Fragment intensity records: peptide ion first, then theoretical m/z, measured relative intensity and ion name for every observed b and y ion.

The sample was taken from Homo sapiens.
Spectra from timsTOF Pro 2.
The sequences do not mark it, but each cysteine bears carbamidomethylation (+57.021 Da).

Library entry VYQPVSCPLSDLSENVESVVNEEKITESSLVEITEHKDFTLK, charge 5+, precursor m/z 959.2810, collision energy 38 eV
263.139/6011 [b2+] 391.198/10000 [b3+] 488.250/3530 [b4+] 587.319/3792 [b5+] 674.351/5884 [b6+] 834.381/6929 [b7+] 888.494/6929 [y7+] 931.434/5557 [b8+] 938.489/10000 [y16++] 1044.518/3464 [b9+]
1045.554/6929 [y18++] 1131.550/3660 [b10+] 1231.668/3530 [y10+] 1238.645/654 [y21++] 1246.577/3530 [b11+] 1446.693/3398 [b13+]

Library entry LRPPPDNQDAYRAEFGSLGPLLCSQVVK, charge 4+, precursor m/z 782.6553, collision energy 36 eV
459.743/6772 [b8++] 522.299/4907 [y9++] 550.810/5776 [y10++] 560.340/5342 [y5+] 607.352/7266 [y11++] 720.371/5527 [y6+] 790.421/6582 [b7+] 812.397/7827 [b14++] 833.455/4658 [y7+] 885.932/6709 [b15++]
914.442/4968 [b16++] 946.539/2920 [y8+] 957.958/9131 [b17++] 1014.500/4224 [b18++] 1033.506/10000 [b9+] 1043.011/5405 [b19++] 1043.592/3416 [y9+] 1100.613/2050 [y10+] 1213.697/2546 [y11+] 1328.153/7891 [b24++]
1392.182/3416 [b25++] 1423.708/1118 [b12+]

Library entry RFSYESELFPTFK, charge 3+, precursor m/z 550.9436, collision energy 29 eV
492.282/4736 [y4+] 554.272/1962 [b4+] 639.350/3875 [y5+] 683.315/10000 [b5+] 752.434/5645 [y6+] 770.347/8325 [b6+] 899.389/5454 [b7+]

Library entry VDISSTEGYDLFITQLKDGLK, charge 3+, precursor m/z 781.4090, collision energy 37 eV
215.103/3271 [b2+] 328.187/4321 [b3+] 415.219/4136 [b4+] 432.245/5928 [y4+] 732.341/2161 [b7+] 805.943/6113 [y14++] 870.464/7656 [y15++] 902.531/6792 [y8+] 920.988/4875 [y16++] 964.504/1605 [y17++]
1008.020/10000 [y18++] 1015.615/3333 [y9+] 1064.562/4443 [y19++] 1122.076/3579 [y20++] 1162.683/4939 [y10+] 1275.767/4629 [y11+] 1390.794/2222 [y12+]

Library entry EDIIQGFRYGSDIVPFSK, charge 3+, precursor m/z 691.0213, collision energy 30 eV
245.077/3386 [b2+] 358.161/3857 [b3+] 403.226/3386 [y7++] 471.245/1929 [b4+] 478.266/984 [y4+] 599.304/3425 [b5+] 691.323/5630 [b12++] 708.370/4409 [y12++] 736.880/10000 [y13++] 800.910/3857 [y14++]
803.393/4055 [b7+] 857.452/3701 [y15++] 913.994/3071 [y16++] 949.499/2952 [y9+] 1112.562/2362 [y10+]

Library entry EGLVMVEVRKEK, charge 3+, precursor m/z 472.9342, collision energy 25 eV
394.735/7124 [y6++] 444.269/6558 [y7++] 509.789/10000 [y8++] 559.324/7168 [y9++] 560.352/8018 [y4+] 615.866/8540 [y10++] 644.376/4905 [y11++] 659.420/2830 [y5+] 788.462/7075 [y6+] 887.531/3350 [y7+]
1018.571/3726 [y8+]